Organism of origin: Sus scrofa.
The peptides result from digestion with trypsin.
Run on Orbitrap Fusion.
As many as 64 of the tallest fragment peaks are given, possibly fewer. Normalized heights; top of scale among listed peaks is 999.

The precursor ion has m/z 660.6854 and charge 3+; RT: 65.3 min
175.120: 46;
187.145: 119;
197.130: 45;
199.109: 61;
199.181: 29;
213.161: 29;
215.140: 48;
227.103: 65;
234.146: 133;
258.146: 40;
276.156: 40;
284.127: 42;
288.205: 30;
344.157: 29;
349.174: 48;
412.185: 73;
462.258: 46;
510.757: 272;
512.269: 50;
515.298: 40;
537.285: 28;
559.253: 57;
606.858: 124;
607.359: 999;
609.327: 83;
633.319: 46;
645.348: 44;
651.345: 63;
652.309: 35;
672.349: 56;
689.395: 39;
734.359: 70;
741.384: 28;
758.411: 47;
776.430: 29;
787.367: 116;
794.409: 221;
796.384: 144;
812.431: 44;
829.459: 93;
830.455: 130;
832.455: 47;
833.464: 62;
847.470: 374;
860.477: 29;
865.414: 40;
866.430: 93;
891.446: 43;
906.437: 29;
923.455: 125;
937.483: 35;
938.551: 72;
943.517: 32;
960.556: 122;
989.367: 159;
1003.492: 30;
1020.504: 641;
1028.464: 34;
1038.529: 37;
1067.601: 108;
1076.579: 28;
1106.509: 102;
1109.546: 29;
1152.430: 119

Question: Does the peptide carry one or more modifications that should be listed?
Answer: No, none to report.

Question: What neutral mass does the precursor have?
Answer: Multiplying (m/z − 1.00728) by 3 gives a neutral mass of 1979.034 Da.

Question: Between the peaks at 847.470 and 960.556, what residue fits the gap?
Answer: Gap: 113.086 | Match: leucine or isoleucine (L/I) | Residue mass: 113.084

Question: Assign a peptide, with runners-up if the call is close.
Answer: YKVLNASAIPEGQFIDSK
How sure: 0.99

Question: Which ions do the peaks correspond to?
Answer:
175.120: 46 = ?;
187.145: 119 = ?;
197.130: 45 = ?;
199.109: 61 = PE-CO internal;
199.181: 29 = ?;
213.161: 29 = VL internal;
215.140: 48 = ?;
227.103: 65 = PE internal;
234.146: 133 = y(2);
258.146: 40 = ?;
276.156: 40 = ?;
284.127: 42 = PEG internal;
288.205: 30 = ?;
344.157: 29 = NASA internal;
349.174: 48 = y(3);
412.185: 73 = PEGQ internal;
462.258: 46 = y(4);
510.757: 272 = y(9)++;
512.269: 50 = ?;
515.298: 40 = ?;
537.285: 28 = ?;
559.253: 57 = PEGQF internal;
606.858: 124 = ?;
607.359: 999 = ?;
609.327: 83 = y(5);
633.319: 46 = ?;
645.348: 44 = ?;
651.345: 63 = ?;
652.309: 35 = ?;
672.349: 56 = ?;
689.395: 39 = b(6);
734.359: 70 = ?;
741.384: 28 = ?;
758.411: 47 = ?;
776.430: 29 = b(7);
787.367: 116 = ?;
794.409: 221 = y(7);
796.384: 144 = ?;
812.431: 44 = ?;
829.459: 93 = b(8)-H2O;
830.455: 130 = ?;
832.455: 47 = ?;
833.464: 62 = ?;
847.470: 374 = b(8);
860.477: 29 = ?;
865.414: 40 = ?;
866.430: 93 = ?;
891.446: 43 = ?;
906.437: 29 = ?;
923.455: 125 = y(8);
937.483: 35 = ?;
938.551: 72 = ?;
943.517: 32 = ?;
960.556: 122 = b(9);
989.367: 159 = ?;
1003.492: 30 = ?;
1020.504: 641 = y(9);
1028.464: 34 = ?;
1038.529: 37 = ?;
1067.601: 108 = ?;
1076.579: 28 = ?;
1106.509: 102 = ?;
1109.546: 29 = ?;
1152.430: 119 = ?

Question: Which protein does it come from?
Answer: Myosin-4 (MYH4, Q9TV62), residues 724 to 741 (shared; other genes: 5).

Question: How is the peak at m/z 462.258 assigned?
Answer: m/z 462.258 is identified as y(4), representing the last 4 residues (IDSK), charge 1+.

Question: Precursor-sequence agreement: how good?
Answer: The m/z should be 660.6861 in theory, so the error is -1.0 ppm.

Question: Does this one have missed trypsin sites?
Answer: missed=1; after K2.